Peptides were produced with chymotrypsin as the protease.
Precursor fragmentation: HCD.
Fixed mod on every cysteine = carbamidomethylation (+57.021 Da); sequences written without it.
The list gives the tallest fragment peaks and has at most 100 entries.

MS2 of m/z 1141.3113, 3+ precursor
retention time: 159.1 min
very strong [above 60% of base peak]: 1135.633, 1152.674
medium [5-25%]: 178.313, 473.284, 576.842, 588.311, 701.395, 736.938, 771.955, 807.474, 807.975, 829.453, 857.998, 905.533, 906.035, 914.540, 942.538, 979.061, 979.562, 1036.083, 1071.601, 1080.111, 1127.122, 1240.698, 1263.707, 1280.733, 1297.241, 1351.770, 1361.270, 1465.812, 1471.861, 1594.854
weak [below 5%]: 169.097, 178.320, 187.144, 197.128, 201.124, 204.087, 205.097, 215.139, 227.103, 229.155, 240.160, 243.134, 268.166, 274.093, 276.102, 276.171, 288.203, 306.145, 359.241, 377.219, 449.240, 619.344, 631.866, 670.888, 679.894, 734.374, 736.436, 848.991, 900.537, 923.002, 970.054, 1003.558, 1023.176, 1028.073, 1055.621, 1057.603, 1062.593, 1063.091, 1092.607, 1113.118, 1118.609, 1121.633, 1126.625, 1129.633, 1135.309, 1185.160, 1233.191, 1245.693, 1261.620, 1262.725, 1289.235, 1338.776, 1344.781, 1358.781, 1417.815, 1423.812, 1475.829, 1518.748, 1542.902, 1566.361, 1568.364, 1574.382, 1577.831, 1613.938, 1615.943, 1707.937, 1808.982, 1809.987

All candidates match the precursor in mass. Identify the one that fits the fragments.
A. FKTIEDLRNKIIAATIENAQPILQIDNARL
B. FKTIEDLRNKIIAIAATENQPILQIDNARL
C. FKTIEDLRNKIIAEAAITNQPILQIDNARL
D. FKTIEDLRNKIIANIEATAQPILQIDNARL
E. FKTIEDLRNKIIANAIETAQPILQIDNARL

FKTIEDLRNKIIAATIENAQPILQIDNARL, labeled A. Count of matched b and y ions: 41 for A, 30 for B, 30 for C, 32 for D and 32 for E.

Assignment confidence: 99%
What each peak is:
187.14: internal TI-CO
197.13: internal TI-H2O
215.14: internal TI
243.13: internal IE
276.17: b_2
288.20: y_2
359.24: y_3
377.22: b_3
473.28: y_4
576.84: y_10^2
588.31: y_5
619.34: b_5
631.87: y_11-H2O^2
670.89: b_11-H2O^2
679.89: b_11^2
701.40: y_6
734.37: b_6
736.44: b_12^2
736.94: b_12^2 M+1
771.96: b_13^2
807.47: b_14^2
807.98: b_14^2 M+1
829.45: y_7
848.99: b_15-H2O^2
858.00: b_15^2
905.53: b_16-H2O^2
906.04: b_16-H2O^2 M+1
914.54: b_16^2
942.54: y_8
970.05: b_17-H2O^2
979.06: b_17^2
979.56: b_17^2 M+1
1003.56: b_8
1036.08: b_18^2
1055.62: y_9
1062.59: b_19-H2O^2
1063.09: b_19-NH3^2
1071.60: b_19^2
1080.11: y_20-H2O^2
1126.63: b_20-H2O^2
1127.12: b_20-NH3^2
1135.31: p-H2O^3
1135.63: b_20^2
1152.67: y_10
1240.70: b_22^2
1245.69: b_10
1262.73: y_11-H2O
1263.71: y_11-NH3
1280.73: y_11
1297.24: b_23^2
1344.78: y_24^2
1351.77: y_12
1358.78: b_11
1361.27: b_24^2
1417.82: b_25^2
1465.81: y_13
1471.86: b_12
1542.90: b_13
1577.83: y_14-NH3
1594.85: y_14
1613.94: b_14
1707.94: y_15
1808.98: y_16
1809.99: y_16 M+1